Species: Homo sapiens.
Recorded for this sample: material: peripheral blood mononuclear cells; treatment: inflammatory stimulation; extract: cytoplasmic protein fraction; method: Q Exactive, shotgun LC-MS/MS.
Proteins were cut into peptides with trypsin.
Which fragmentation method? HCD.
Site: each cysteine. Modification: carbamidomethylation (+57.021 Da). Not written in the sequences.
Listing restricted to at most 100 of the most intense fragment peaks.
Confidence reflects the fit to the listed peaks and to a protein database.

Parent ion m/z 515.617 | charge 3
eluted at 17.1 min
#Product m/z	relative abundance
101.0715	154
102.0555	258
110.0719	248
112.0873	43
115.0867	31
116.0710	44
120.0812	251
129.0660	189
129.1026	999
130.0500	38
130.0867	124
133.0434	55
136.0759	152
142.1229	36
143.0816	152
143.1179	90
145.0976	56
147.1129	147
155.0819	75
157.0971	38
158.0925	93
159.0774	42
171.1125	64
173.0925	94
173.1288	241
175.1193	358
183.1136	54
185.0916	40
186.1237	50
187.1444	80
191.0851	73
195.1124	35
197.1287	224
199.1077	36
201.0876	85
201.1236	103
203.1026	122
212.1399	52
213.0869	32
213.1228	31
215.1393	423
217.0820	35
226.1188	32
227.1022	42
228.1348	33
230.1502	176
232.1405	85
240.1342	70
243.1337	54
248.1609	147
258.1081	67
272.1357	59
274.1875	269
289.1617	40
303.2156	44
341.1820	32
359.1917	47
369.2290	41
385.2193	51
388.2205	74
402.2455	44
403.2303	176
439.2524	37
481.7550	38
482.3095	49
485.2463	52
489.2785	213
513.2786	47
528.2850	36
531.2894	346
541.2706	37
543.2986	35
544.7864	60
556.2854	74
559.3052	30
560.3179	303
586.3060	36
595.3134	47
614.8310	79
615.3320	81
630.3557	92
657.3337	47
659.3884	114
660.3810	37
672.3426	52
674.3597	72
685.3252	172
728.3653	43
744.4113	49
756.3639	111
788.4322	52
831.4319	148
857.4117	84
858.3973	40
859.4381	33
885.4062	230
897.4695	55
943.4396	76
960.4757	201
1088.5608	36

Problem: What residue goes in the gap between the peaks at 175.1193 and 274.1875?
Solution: The spacing comes out at 99.0682. That corresponds to valine (V), residue mass 99.0684.

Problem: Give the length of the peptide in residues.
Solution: It has 13 residues.

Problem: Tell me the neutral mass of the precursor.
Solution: Multiplying (m/z − 1.00728) by 3 gives a neutral mass of 1543.829 Da.

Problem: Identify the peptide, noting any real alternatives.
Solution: EILTKESNVQEVR
Est. probability: 90%

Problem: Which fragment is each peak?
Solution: 215.1393 a2+, 175.1193 y1+, 531.2894 y4+, 274.1875 y2+, 102.0555 a1+, 960.4757 y8+, 403.2303 y3+, 101.0715 immonium Q, 831.4319 y7+, 158.0925 y1-NH3+, 630.3557 y5+, 544.7864 y9++, 897.4695 b8-H2O+, 243.1337 b2+, 385.2193 y3-H2O+, 595.3134 y10++, 513.2786 y4-H2O+, 359.1917 TKE internal, 112.0873 immonium R-NH3, 439.2524 b4-H2O+, 1088.5608 y9+, 586.3060 y10-H2O++, 341.1820 TKE-H2O internal

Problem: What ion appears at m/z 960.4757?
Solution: At m/z 960.4757: y8+, corresponding to the last 8 residues (ESNVQEVR), charge 1+.

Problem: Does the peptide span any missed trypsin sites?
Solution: Total missed: 1 (after K5).

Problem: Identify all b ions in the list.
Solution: b2.